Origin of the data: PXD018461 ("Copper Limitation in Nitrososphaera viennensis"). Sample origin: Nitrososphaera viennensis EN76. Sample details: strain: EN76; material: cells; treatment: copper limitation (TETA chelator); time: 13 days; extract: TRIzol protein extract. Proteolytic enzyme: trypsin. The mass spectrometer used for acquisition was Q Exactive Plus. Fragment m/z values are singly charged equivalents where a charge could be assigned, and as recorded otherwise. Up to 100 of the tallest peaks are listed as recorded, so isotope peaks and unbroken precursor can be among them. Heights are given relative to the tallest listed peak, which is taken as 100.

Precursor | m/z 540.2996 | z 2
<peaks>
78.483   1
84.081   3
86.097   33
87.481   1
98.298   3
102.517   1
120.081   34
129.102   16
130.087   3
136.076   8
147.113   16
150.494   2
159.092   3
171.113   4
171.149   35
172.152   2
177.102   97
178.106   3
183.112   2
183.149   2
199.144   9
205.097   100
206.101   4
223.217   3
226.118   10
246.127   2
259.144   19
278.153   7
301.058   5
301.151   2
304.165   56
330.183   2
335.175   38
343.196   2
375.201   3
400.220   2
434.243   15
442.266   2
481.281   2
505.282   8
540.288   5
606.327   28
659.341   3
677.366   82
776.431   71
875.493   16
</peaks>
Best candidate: GFVVATAVGMK (confident)
Molecular formula: C49H82N12O13S; Calculated monoisotopic mass: 1078.5845 Da; Intensity explained: 85%; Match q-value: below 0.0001; Protein's organism: Nitrososphaera viennensis; Neutral mass: 1078.585 Da
Ion assignments: imm(K-NH3) = 84.08, imm(F) = 120.08, y1-H2O = 129.10, y1-NH3 = 130.09, y1 = 147.11, internal VA = 171.11, internal VV-CO = 171.15, internal VV-CO M+1 = 172.15, a2 = 177.10, a2 M+1 = 178.11, internal VV = 199.14, b2 = 205.10, b2 M+1 = 206.10, y2 = 278.15, b3 = 304.17, y7-H2O 2+ = 330.18, y3 = 335.18, internal VATA = 343.20, y4 = 434.24, y5 = 505.28, y6 = 606.33, y7 = 677.37, y8 = 776.43, y9 = 875.49